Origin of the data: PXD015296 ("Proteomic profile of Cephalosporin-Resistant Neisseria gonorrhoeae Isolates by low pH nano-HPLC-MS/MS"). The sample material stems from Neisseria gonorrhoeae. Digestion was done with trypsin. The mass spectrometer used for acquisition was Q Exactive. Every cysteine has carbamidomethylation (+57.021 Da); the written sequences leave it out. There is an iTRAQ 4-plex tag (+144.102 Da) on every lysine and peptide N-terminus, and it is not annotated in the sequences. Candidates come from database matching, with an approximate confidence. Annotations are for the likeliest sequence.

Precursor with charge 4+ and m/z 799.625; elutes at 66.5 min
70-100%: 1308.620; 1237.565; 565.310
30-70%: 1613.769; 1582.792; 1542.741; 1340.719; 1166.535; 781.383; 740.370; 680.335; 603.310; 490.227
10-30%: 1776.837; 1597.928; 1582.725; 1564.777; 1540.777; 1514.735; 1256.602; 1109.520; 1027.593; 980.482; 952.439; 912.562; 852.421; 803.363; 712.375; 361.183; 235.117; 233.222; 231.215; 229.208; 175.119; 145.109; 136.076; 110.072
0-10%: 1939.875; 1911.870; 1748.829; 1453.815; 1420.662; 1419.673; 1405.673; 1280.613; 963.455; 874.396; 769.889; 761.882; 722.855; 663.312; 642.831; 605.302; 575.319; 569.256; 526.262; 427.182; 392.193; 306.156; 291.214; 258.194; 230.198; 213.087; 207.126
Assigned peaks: 175.119 [y1 +R] | 565.310 [y5] | 680.335 [y6 +N(deam)] | 781.383 [y7 +T] | 852.421 [y8 +A] | 980.482 [y9 +Q] | 1109.520 [y10 +E] | 1256.602 [y11 +F] | 1419.673 [y12 +Y] | 1582.725 [y13 +Y] | 361.183 [b2 +TD] | 490.227 [b3 +E] | 603.310 [b4 +I] | 740.370 [b5 +H] | 952.439 [b7 +PD] | 526.262 [b8^2+ +V] | 1166.535 [b9 +D] | 1308.620 [b11 +AA] | 1405.673 [b12 +P] | 1542.741 [b13 +H] | 1613.769 [b14 +A] | 1776.837 [b15 +Y] | 1939.875 [b16 +Y] | 392.193 [y3-17] | 663.312 [y6-17] | 963.455 [y9-17] | 575.319 [a4] | 712.375 [a5] | 1514.735 [a13] | 1748.829 [a15] | 207.126 [internal-HP-28] | 213.087 [internal-PD] | 235.117 [internal-HP] | 306.156 [internal-APH] | 427.182 [internal-PDVD] | 569.256 [internal-PDVDAA] | 110.072 [imm H] | 136.076 [imm Y] | 145.109 [cleaved tag]
Match: TDEIHPDVDAAPHAYYFEQATN(deam)GVYAR
Est. probability: 0.99
PTMs: deamidation on N22
Monoisotopic mass: 3194.4703 Da
Intensity explained: 68%
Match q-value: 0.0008
Protein match: Aspartate carbamoyltransferase catalytic subunit (pyrB, Q5F5P0)
Position in protein: 268-294
Species: Neisseria gonorrhoeae
Order taken from the database: T1-D2, P6-D7, G23-A26